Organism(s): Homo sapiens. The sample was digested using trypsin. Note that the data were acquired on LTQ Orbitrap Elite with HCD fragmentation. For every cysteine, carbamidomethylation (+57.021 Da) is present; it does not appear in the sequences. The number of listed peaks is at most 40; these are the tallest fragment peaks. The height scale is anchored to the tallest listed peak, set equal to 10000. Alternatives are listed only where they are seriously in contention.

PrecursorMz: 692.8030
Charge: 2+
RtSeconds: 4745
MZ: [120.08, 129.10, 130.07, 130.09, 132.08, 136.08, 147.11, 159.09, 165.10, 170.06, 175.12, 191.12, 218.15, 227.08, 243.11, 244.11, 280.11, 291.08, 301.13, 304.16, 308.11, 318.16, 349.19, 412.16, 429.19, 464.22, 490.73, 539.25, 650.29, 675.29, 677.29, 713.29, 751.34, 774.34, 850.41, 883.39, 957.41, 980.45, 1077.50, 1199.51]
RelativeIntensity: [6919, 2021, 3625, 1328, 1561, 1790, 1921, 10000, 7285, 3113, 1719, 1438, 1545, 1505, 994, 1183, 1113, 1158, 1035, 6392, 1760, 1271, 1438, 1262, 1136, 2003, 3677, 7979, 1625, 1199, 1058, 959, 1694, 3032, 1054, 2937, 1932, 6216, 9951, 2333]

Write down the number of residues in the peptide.
Length: 11 residues.

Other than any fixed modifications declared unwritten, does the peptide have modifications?
The answer is no.

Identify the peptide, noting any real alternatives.
FCPPGLYMDER, 0.99

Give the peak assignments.
175.12 = y1 | 304.16 = y2 | 713.29 = y5 | 883.39 = y7 | 980.45 = y8 | 490.73 = y8^2+ | 1077.50 = y9 | 539.25 = y9^2+ | 308.11 = b2 | 280.11 = a2 | 120.08 = Imm-F | 136.08 = Imm-Y